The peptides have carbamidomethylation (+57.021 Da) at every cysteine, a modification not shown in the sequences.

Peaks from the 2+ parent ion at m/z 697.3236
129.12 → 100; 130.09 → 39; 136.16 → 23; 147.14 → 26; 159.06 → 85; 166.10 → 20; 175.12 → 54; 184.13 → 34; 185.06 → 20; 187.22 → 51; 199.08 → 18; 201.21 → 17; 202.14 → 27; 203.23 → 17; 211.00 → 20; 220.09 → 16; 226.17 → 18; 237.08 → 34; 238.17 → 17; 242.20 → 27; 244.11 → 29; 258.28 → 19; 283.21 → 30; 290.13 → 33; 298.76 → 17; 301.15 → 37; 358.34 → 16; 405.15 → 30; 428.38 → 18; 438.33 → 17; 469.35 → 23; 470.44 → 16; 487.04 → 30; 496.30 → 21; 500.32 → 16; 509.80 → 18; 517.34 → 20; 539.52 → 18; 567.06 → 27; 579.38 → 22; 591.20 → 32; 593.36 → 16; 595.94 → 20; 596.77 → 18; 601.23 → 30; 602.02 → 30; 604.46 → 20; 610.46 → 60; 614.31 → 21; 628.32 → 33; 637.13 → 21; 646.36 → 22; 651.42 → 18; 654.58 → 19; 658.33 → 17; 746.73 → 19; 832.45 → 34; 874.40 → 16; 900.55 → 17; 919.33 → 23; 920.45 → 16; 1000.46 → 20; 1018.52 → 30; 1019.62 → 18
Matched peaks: y(1) 175.12; b(2)-18 226.17; b(2) 244.11; b(3)-18 283.21; b(3) 301.15; y(4) 517.34; b(12)^2 610.46
Match: SRGGEDSTSRGER (high, 99%)
PTMs: none
Monoisotopic mass: 1392.6342 Da
Precursor error: -1.1 ppm
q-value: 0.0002
Source protein: RNA-binding protein 15 (RBM15, Q96T37)
Stretches of unproven order: S1-R2, G4-S9, R10-E12

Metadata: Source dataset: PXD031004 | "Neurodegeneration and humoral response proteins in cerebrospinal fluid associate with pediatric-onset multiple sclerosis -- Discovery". Sample: Homo sapiens. Experimental condition: material: cerebrospinal fluid; time: first demyelinating attack. The protein sample was treated with trypsin for digestion. What were the spectra measured on? Orbitrap Fusion. MS2 resolution: low (0.5 m/z tolerance).